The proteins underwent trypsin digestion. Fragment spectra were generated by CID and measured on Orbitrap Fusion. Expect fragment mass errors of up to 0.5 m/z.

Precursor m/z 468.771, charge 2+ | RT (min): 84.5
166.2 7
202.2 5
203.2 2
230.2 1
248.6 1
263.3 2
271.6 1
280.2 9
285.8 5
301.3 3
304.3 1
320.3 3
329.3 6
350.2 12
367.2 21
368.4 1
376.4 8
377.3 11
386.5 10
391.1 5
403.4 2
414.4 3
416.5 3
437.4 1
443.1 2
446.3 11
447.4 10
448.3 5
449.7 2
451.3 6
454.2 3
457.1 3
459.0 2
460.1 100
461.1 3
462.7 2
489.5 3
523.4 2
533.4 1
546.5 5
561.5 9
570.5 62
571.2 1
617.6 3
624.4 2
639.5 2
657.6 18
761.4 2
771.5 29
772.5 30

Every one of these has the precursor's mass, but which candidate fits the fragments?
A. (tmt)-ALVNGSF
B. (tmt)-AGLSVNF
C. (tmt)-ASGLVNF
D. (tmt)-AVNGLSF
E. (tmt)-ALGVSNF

Chosen: E ((tmt)-ALGVSNF).

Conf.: good
Annotation:
m/z 166.2: y1
m/z 280.2: y2
m/z 301.3: b1
m/z 350.2: y3-NH3
m/z 367.2: y3
m/z 386.5: a2
m/z 414.4: b2
m/z 460.1: parent-H2O(2+)
m/z 570.5: b4
m/z 639.5: b5-H2O
m/z 657.6: b5
m/z 771.5: b6